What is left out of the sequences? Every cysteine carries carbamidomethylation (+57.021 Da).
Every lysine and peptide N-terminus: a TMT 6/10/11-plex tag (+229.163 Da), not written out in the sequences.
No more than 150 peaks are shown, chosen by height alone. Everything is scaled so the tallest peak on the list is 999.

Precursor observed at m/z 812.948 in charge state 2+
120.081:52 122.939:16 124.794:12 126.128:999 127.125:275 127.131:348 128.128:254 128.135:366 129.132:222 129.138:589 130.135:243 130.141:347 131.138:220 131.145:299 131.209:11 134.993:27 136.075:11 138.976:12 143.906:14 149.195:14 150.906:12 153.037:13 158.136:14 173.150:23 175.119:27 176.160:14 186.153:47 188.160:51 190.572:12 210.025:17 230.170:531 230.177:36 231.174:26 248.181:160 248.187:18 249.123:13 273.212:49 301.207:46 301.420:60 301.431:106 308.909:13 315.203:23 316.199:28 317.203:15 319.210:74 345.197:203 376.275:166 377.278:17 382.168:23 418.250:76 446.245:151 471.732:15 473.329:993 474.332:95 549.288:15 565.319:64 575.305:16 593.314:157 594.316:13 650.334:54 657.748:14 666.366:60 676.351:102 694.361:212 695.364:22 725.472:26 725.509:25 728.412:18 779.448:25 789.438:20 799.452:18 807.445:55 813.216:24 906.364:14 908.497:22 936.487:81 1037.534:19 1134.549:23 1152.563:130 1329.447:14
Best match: DTFTIETDPK, 99%
PTMs: only the fixed ones | Elemental formula: C67[13C]8H119N13[15N]2O24 | Theoretical neutral mass: 1623.8761 Da | Intensity explained: 86% | Backbone bonds with an ion: 9 of 9 | Protein: Cadherin-5 (Cdh5, P55284) | Organism: Mus musculus
Peak annotations: 120.08 [Imm-F], 126.13 [reporter ion], 127.13 [reporter ion], 127.13 [reporter ion], 128.13 [reporter ion], 128.14 [reporter ion], 129.13 [reporter ion], 129.14 [reporter ion], 130.14 [reporter ion], 130.14 [reporter ion], 131.14 [reporter ion], 131.15 [reporter ion], 230.17 [cleaved tag], 231.17 [cleaved tag iso1], 249.12 [TF internal], 345.20 [b1], 376.28 [y1], 377.28 [y1 iso1], 418.25 [a2], 446.25 [b2], 473.33 [y2], 474.33 [y2 iso1], 565.32 [a3], 575.31 [b3-H2O], 593.31 [b3], 594.32 [b3 iso1], 666.37 [a4], 676.35 [b4-H2O], 694.36 [b4], 695.36 [b4 iso1], 779.45 [a5], 789.44 [b5-H2O], 807.45 [b5], 908.50 [a6], 936.49 [b6], 1037.53 [b7], 1134.55 [b8-H2O], 1152.56 [b8]

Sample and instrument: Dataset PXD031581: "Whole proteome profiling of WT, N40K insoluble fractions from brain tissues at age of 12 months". Organism(s): Mus musculus. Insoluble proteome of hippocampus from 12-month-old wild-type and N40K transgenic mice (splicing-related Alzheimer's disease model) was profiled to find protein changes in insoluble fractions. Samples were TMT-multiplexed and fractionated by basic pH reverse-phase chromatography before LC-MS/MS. The sample: run type: fraction series; material: hippocampus; time: 12 months of age; extract: RIPA-insoluble fraction (8 M urea, 2% SDS); tmt mix: wild type and N40K transgenic; fraction: 34. Proteolysis was carried out with trypsin. MS instrument: Q Exactive HF | fragmentation: HCD.